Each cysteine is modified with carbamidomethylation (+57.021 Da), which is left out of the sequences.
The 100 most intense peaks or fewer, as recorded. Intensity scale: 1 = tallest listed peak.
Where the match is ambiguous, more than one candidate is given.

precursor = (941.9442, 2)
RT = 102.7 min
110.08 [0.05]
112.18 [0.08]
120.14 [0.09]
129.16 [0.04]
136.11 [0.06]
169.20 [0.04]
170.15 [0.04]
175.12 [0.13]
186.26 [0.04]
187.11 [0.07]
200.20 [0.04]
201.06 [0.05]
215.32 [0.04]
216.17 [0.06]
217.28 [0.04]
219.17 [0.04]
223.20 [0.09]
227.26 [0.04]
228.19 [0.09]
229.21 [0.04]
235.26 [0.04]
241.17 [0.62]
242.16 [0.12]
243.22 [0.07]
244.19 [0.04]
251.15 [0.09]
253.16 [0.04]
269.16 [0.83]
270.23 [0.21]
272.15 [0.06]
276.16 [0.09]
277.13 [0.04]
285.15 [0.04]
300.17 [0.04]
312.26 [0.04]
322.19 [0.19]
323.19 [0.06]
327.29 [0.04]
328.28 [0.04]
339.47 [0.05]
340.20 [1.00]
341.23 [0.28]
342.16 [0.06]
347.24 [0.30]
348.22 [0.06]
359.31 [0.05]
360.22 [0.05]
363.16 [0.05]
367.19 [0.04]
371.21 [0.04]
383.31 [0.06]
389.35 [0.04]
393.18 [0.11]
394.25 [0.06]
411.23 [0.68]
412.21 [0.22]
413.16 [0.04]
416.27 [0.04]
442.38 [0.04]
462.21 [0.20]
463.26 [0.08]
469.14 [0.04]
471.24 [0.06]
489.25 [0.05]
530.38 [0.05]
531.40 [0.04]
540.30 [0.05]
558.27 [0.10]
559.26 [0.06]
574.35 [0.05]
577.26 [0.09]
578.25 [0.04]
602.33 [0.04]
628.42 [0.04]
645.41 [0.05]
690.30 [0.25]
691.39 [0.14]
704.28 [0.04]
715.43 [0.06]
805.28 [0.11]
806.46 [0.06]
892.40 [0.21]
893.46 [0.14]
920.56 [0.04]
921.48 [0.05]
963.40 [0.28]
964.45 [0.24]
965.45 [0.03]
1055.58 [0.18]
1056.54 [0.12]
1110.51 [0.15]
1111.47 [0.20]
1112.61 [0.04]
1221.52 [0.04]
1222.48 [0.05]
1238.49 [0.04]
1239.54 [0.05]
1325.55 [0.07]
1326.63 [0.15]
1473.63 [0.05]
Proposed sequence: [+26.0157]-ELAAFSQFASDLDDATR (prob. 85%); else another sequence or form (prob. 15%)
Mods: an acetaldehyde adduct on the N-terminus; Error: -0.3 ppm; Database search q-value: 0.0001; Order taken from the database: E1-L2
Assigned peaks: 175.12 = y1, 276.16 = y2, 347.24 = y3, 462.21 = y4, 577.26 = y5, 690.30 = y6, 805.28 = y7, 892.40 = y8, 963.40 = y9, 1110.51 = y10, 1238.49 = y11, 1325.55 = y12, 269.16 = b2, 340.20 = b3, 411.23 = b4, 558.27 = b5, 645.41 = b6, 920.56 = b8, 1221.52 = y11-NH3, 251.15 = b2-H2O, 322.19 = b3-H2O, 393.18 = b4-H2O, 540.30 = b5-H2O, 241.17 = a2, 312.26 = a3, 383.31 = a4, 530.38 = a5, 120.14 = imm(F), 412.21 = b4 iso1, 463.26 = y4 iso1, 578.25 = y5 iso1, 691.39 = y6 iso1, 806.46 = y7 iso1, 893.46 = y8 iso1

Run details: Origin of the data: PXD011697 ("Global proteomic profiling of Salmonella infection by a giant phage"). The sample analysed here came from Salmonella phage SPN3US. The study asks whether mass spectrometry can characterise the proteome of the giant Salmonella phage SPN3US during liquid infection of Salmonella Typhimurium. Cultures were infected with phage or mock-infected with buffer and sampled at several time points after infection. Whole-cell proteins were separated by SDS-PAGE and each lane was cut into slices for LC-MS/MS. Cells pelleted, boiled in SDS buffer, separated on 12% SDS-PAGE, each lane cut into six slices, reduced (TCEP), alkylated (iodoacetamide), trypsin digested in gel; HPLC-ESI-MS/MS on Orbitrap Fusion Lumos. Digestion enzyme: trypsin. The spectra were recorded on Orbitrap Fusion Lumos. MS2 resolution: low (0.5 m/z tolerance).